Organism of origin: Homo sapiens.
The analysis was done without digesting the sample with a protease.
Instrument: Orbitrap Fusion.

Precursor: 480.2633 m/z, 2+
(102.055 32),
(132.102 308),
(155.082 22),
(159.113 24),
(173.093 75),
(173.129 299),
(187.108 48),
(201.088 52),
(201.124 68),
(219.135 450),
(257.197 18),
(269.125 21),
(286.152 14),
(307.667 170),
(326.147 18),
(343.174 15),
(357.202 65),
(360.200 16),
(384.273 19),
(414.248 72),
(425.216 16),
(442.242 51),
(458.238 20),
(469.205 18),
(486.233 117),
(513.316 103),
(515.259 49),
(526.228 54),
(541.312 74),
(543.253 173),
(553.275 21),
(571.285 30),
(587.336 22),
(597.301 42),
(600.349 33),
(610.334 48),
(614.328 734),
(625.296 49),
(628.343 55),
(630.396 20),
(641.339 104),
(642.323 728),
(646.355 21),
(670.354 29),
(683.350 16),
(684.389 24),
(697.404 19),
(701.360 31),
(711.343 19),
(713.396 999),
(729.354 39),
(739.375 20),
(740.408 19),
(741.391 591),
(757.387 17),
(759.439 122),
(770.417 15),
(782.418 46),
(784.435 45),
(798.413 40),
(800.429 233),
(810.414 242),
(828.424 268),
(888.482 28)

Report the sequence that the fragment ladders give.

Taking the precursor at m/z 480.2633 with its charge of 2+, we get a neutral mass of 958.512 Da.

The y ions, taken from the C-terminus, build up from water plus a proton (19.018):
y1 132.102: +113.084 = L/I
y2 219.135: +87.033 = S
y? 630.396: +411.261 = a gap that this step does not resolve
y? 759.439: +129.043 = E
y? 888.482: +129.043 = E
From: last y ion; to: whole peptide (MH+); difference: 71.04 = A

The b ions, taken from the N-terminus, build up from a proton (1.007):
b2 201.088: +200.081 = tentatively A + E, or C + P, order unknown
b4 486.233: +285.145 = tentatively E + R, or V + W, order unknown
b5 543.253: +57.020 = G
b6 642.323: +99.070 = V
b7 741.391: +99.068 = V
b8 828.424: +87.033 = S
Whole peptide (MH+, less water) minus the last b ion: 113.08 = L/I

From b 486.233, y 630.396 and the neutral mass: 156.10 = R

The assignment is AEERGVVSI, and calculation gives its mass as 958.508 Da. The steps do not tell L from I, so the letters chosen there are not shown by the ladders.

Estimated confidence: near certain
Interpreted peaks: 713.396 = a7, 614.328 = a6, 642.323 = b6, 741.391 = b7, 219.135 = y2, 132.102 = y1, 828.424 = b8, 810.414 = b8-H2O, 800.429 = a8, 543.253 = b5, 759.439 = y7, 486.233 = b4, 173.093 = a2, 201.124 = y2-H2O, 526.228 = b5-NH3, 201.088 = b2, 442.242 = int(ERGV), 515.259 = a5, 625.296 = b6-NH3, 187.108 = int(VS), 102.055 = imm. E, 888.482 = y8, 159.113 = int(VS-CO), 630.396 = y6, 458.238 = a4, 469.205 = b4-NH3, 343.174 = int(ERG), 286.152 = int(ER)